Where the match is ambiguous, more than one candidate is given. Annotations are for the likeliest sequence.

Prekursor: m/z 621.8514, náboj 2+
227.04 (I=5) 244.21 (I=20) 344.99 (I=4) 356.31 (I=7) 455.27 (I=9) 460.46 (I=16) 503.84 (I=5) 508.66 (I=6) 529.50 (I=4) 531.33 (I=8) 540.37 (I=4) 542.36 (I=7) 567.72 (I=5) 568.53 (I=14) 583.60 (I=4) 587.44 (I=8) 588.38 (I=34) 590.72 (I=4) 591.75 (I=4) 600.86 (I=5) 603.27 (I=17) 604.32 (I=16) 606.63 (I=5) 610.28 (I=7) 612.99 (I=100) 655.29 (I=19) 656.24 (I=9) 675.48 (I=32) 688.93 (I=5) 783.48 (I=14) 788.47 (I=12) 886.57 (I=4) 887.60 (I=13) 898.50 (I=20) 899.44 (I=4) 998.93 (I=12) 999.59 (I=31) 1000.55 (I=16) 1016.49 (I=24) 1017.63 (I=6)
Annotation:
y2 +PK 244.21
y4 +N[Deamidated]T 460.46
y5 +A 531.33
y6 +G 588.38
y7 +S 675.48
y8 +I 788.47
y9 +V 887.60
y10 +E 1016.49
b3 +LIE 356.31
b4 +V 455.27
b5 +I 568.53
b8 +SGA 783.48
b9 +N[Deamidated] 898.50
b10 +T 999.59
a5 540.37
precursor-H2O²⁺ 612.99
b9+i 899.44
b10+i 1000.55
y10+i 1017.63
Best candidate: LIEVISGAN[Deamidated]TPK
Posterior probability: 0.99
Elemental formula: C55H95N13O19; Share of listed intensity explained: 71%; Cleavages seen: 9 of 11; Source protein: 3-hydroxybutyryl-CoA dehydrogenase (SAMN02745229_03521, A0A1M6DHA0); Organism: Butyrivibrio fibrisolvens; Measured neutral mass: 1241.688 Da

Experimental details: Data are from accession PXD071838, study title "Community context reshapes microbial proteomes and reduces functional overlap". Digestion was done with trypsin. Ions fragmented via CID. MS2 resolution: low (0.5 m/z tolerance).